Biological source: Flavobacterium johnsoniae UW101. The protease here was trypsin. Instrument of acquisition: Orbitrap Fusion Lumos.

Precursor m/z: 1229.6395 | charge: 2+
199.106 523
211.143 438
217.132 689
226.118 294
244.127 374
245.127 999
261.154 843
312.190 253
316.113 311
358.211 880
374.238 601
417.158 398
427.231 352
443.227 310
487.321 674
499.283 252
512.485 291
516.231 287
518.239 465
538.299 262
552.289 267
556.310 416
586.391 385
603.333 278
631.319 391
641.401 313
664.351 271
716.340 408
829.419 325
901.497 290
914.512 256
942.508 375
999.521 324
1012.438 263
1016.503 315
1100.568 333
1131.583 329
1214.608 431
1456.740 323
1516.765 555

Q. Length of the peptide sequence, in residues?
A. 22 residues in total.

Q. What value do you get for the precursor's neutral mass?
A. The calculation (m/z − 1.00728) × 2 returns 2457.264 Da.

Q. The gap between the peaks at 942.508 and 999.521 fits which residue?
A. Taking the difference yields 57.013, in agreement with glycine (G), residue mass 57.021.

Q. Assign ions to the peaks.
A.
- 199.11: int PT
- 211.14: b2
- 217.13: int PF-CO
- 244.13: y2-NH3
- 245.13: int PF
- 261.15: y2
- 312.19: b3
- 316.11: int GEE
- 358.21: int PFL
- 374.24: y3
- 417.16: int ETGE
- 443.23: int PTPF
- 487.32: y4
- 518.24: int PFLC(+57.02)
- 538.30: b5-H2O
- 556.31: b5
- 586.39: y5
- 631.32: int PFLC(+57.02)I
- 716.34: int PTPFLC(+57.02)
- 829.42: b7
- 901.50: y8
- 914.51: a8
- 942.51: b8
- 999.52: b9
- 1100.57: b10
- 1131.58: y10
- 1214.61: b11
- 1456.74: b13
- 1516.77: y14

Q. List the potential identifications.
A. LPTPFLC(+57.02)IGTNIETGEEVLLNK - strong; or PLTPFLC(+57.02)IGTNIETGEEVLLNK - very weak